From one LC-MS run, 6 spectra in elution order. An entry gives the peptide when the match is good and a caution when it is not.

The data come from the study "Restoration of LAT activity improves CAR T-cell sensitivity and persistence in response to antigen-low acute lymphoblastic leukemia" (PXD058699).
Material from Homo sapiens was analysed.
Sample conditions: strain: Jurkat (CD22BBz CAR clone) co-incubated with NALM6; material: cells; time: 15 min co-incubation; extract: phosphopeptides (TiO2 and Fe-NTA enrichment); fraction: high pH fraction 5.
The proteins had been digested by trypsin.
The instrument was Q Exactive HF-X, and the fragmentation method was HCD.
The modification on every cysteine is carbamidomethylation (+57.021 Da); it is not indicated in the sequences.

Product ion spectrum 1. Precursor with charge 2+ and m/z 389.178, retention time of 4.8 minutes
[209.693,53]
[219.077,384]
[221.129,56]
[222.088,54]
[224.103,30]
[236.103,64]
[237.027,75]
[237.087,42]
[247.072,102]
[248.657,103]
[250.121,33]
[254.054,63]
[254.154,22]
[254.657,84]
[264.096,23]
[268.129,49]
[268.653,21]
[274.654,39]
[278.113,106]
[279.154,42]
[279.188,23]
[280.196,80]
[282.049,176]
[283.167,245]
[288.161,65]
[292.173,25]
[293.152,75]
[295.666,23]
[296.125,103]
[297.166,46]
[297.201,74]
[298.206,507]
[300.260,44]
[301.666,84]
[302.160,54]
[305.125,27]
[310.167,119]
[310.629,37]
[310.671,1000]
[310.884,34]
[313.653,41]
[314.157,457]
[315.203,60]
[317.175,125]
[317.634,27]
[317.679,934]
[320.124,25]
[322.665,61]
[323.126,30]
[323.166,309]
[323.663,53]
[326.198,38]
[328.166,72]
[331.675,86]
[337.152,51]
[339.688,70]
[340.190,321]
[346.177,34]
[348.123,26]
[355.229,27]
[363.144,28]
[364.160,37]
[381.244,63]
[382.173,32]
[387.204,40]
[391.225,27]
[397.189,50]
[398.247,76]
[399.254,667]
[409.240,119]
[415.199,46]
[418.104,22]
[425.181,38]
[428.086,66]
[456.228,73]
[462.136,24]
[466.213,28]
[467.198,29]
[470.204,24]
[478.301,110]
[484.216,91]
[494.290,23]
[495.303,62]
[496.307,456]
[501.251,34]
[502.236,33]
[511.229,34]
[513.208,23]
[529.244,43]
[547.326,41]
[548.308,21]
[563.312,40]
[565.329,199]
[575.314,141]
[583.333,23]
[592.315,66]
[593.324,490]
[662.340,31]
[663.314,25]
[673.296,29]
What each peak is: y2 +FK(+4) = 298.206 | y3 +G = 355.229 | y2-H2O = 280.196 | b3-H3PO4 = 268.129 | b5-H3PO4 = 382.173 | b5-H2O = 462.136 | b6-H3PO4 = 529.244 | precursor-H3PO4++ = 340.190
Peptide: TS(ph)PGGFK(+4) - 0.45; T(ph)SPGGFK(+4) - 0.10
Too few site-determining ions to place the modification firmly.

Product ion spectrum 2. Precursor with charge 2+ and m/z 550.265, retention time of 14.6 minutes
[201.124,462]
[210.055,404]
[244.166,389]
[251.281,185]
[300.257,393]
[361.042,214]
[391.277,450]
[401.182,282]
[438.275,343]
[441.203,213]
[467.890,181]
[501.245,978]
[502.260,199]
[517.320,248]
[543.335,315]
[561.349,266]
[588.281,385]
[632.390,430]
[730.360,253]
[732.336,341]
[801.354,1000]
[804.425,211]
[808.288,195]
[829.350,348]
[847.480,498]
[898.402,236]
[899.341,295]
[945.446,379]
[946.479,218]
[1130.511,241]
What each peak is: y3 +PIR(+6) = 391.277 | y6 +ATS(ph) = 730.360 | y8 +SQ = 945.446 | b5 = 441.203 | y5-H3PO4 = 561.349 | y6-H3PO4 = 632.390 | y8-H3PO4 = 847.480
Peptide: GPSQATS(ph)PIR(+6) - 0.60; GPSQAT(ph)SPIR(+6) - 0.25
Too few site-determining ions to place the modification firmly.

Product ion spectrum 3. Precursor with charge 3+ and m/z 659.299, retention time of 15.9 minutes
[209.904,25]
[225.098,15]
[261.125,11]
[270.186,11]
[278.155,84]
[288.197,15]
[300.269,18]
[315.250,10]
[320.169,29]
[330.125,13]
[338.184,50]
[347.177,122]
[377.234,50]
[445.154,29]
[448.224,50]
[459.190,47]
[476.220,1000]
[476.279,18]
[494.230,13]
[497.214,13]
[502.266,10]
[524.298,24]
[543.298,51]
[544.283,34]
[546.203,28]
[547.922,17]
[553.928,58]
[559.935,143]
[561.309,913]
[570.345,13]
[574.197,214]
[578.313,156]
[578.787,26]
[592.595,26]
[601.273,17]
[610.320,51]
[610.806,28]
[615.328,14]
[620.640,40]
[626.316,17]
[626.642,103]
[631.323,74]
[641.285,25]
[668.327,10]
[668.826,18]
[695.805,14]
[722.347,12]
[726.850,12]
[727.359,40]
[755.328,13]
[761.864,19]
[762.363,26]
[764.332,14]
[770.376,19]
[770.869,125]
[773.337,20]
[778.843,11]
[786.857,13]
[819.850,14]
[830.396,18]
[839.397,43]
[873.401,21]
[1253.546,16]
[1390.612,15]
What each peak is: y2 +HK(+4) = 288.197 | y9++ = 578.787 | y13++ = 819.850 | y14+++ +H = 592.595 | b3 +SLH = 338.184 | y2-H2O = 270.186 | y4-H2O = 502.266 | y5-H2O = 631.323 | y12-H3PO4++ = 727.359 | y13-H3PO4++ = 770.869 | y14-H3PO4++ = 839.397 | b3-H2O = 320.169 | b7-H3PO4 = 722.347 | precursor-H3PO4+++ = 626.642
Peptide: SLHSVS(ph)EER(+6)TDEMTHK(+4) - 0.50; SLHSVSEER(+6)TDEMT(ph)HK(+4) - 0.15; SLHS(ph)VSEER(+6)TDEMTHK(+4) - 0.15
Too few site-determining ions to place the modification firmly.

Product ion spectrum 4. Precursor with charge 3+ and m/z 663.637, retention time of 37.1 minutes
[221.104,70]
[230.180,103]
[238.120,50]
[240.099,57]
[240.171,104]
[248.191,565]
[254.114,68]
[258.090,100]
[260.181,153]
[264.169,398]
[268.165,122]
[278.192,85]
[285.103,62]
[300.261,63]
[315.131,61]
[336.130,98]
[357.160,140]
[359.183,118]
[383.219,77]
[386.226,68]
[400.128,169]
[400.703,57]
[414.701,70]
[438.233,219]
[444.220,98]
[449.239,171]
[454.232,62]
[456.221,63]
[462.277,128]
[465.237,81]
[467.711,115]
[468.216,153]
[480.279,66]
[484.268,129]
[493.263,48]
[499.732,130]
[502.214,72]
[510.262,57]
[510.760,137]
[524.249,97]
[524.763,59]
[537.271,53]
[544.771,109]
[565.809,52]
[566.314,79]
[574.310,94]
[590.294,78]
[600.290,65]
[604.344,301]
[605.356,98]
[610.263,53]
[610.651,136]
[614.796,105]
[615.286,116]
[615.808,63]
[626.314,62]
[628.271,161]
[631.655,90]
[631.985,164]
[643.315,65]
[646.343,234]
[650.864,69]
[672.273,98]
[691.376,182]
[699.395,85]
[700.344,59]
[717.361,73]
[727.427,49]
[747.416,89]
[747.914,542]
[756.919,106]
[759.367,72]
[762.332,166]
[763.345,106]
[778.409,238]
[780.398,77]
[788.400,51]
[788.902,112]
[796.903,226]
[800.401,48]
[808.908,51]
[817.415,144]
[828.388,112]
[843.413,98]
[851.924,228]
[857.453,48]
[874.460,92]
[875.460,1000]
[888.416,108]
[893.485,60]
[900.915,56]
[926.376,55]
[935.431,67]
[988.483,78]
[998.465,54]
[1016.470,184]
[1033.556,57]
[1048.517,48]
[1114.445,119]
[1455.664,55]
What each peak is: y2 +PK(+4) = 248.191 | y5 +PCV = 604.344 | y6 +S = 691.376 | y7 +S = 778.409 | y8 +P = 875.460 | y8++ = 438.233 | y14++ = 788.902 | y15++ +G = 817.415 | y16++ +S(ph) = 900.915 | b10 = 1114.445 | y2-H2O = 230.180 | y8-H2O = 857.453 | y9-H2O++ = 493.263 | y15-NH3++ = 808.908 | y16-H3PO4++ = 851.924 | b4-H3PO4 = 315.131 | b6-H3PO4 = 574.310 | b9-H3PO4 = 888.416 | b10-H3PO4 = 1016.470 | int. PCV = 357.160
Peptide: STS(ph)GPR(+6)PGCQPSSPCVPK(+4) - 0.95

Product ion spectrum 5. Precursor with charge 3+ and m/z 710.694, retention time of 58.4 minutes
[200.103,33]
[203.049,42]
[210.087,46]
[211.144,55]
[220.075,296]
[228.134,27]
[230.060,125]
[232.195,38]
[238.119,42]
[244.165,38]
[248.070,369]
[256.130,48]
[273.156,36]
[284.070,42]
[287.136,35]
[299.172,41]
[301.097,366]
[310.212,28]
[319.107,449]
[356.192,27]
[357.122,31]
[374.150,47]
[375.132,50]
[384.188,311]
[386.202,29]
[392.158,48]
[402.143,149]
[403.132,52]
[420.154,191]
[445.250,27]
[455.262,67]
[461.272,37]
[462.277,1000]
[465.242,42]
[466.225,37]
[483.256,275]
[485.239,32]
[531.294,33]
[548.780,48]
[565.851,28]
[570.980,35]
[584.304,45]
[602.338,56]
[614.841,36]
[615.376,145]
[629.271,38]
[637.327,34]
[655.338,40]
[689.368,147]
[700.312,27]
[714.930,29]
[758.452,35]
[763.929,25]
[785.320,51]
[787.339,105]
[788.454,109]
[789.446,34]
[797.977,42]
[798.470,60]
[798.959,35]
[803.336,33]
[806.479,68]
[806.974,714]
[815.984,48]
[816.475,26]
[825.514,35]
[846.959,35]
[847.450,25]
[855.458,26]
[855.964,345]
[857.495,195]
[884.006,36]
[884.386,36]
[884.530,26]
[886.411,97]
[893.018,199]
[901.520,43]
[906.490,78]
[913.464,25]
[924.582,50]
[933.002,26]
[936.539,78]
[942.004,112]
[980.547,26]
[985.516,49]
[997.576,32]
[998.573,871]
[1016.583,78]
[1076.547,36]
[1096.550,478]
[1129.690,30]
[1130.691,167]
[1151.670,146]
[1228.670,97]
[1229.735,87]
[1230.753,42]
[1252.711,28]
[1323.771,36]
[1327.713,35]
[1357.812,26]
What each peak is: y4 = 462.277 | y5 +S(ph) = 629.271 | y6 +A = 700.312 | y7 +S = 787.339 | y8 +V = 886.411 | y10 +PI = 1096.550 | y10++ = 548.780 | y11 +K(+4) = 1228.670 | y11++ = 614.841 | y14++ +AQV = 763.929 | y16++ +PS = 855.964 | y17++ +T = 906.490 | y18++ +A = 942.004 | y19++ +S = 985.516 | b2 +CS = 248.070 | b3 +A = 319.107 | b4 +T = 420.154 | b8 = 803.336 | y4-NH3 = 445.250 | y5-H3PO4 = 531.294 | y6-H3PO4 = 602.338 | y7-H3PO4 = 689.368 | y9-H3PO4 = 901.520 | y10-H3PO4 = 998.573 | y11-H3PO4 = 1130.691 | y11-H3PO4++ = 565.851 | y13-H3PO4 = 1357.812 | y14-H3PO4++ = 714.930 | y15-H3PO4++ = 758.452 | y16-H3PO4++ = 806.974 | y16-H2O++ = 846.959 | y16-NH3++ = 847.450 | y17-H3PO4++ = 857.495 | y18-H3PO4++ = 893.018 | y18-H2O++ = 933.002 | y19-H3PO4++ = 936.539 | b2-H2O = 230.060 | b3-H2O = 301.097 | b4-H2O = 402.143 | b8-H2O = 785.320 | b9-H2O = 884.386 | a2 = 220.075 | a4 = 392.158 | int. AQ = 200.103 | int. PI = 211.144 | int. QV = 228.134 | int. VK(+4) = 232.195 | int. PSA-H2O = 238.119 | int. PSA = 256.130 | int. SAQ = 287.136 | int. AQV = 299.172 | int. PIV = 310.212 | int. PSAQ = 384.188 | int. SAQV = 386.202 | int. PSAQV = 483.256 | int. PSAQVK(+4) = 615.376
Peptide: CSATPSAQVK(+4)PIVSAS(ph)PPSR(+6) - 0.99

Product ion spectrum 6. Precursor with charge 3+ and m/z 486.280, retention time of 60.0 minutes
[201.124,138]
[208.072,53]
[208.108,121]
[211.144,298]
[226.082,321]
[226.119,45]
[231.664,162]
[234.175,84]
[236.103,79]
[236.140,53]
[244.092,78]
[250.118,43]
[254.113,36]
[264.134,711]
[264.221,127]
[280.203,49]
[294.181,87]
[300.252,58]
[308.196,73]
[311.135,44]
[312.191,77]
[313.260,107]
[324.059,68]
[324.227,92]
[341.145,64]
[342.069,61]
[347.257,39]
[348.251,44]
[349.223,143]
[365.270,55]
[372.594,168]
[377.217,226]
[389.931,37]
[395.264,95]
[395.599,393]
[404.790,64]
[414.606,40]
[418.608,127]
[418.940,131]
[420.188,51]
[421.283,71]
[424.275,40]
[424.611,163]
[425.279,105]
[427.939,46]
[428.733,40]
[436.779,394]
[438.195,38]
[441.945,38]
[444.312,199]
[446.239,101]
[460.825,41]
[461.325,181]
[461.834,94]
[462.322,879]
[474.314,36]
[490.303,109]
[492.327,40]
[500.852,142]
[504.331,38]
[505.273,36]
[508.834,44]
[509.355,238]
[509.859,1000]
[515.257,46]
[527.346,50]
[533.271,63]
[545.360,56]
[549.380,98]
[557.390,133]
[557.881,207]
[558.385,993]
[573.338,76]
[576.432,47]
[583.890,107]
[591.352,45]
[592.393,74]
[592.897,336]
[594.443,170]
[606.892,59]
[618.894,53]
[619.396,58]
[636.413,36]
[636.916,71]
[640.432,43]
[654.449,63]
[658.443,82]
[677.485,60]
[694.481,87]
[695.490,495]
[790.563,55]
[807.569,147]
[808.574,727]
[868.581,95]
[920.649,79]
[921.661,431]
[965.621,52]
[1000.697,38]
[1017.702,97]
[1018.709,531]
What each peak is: y2 +LK(+4) = 264.221 | y3 +T = 365.270 | y4 +P = 462.322 | y4++ = 231.664 | y5 +K(+4) = 594.443 | y6 +T = 695.490 | y6++ = 348.251 | y7 +L = 808.574 | y7++ = 404.790 | y8 +I = 921.661 | y9 +P = 1018.709 | y9++ = 509.859 | y10++ +P = 558.385 | y10+++ = 372.594 | b3 +SSS(ph) = 342.069 | y3-H2O = 347.257 | y4-H2O = 444.312 | y5-H2O = 576.432 | y6-H2O = 677.485 | y7-H2O = 790.563 | y9-H2O = 1000.697 | y9-H2O++ = 500.852 | y10-H2O++ = 549.380 | y11-H3PO4++ = 592.897 | y12-H3PO4++ = 636.413 | b3-H3PO4 = 244.092 | b3-H2O = 324.059 | b4-H3PO4 = 341.145 | b5-H3PO4 = 438.195 | int. PI = 211.144 | int. TK(+4) = 234.175 | int. PTL-H2O = 294.181 | int. PPI = 308.196 | int. PTL = 312.191 | int. PIL = 324.227 | int. PPIL = 421.283 | int. PILT = 425.279 | int. PPILTK(+4) = 654.449
Peptide: SSS(ph)PPILTK(+4)PTLK(+4) - 0.95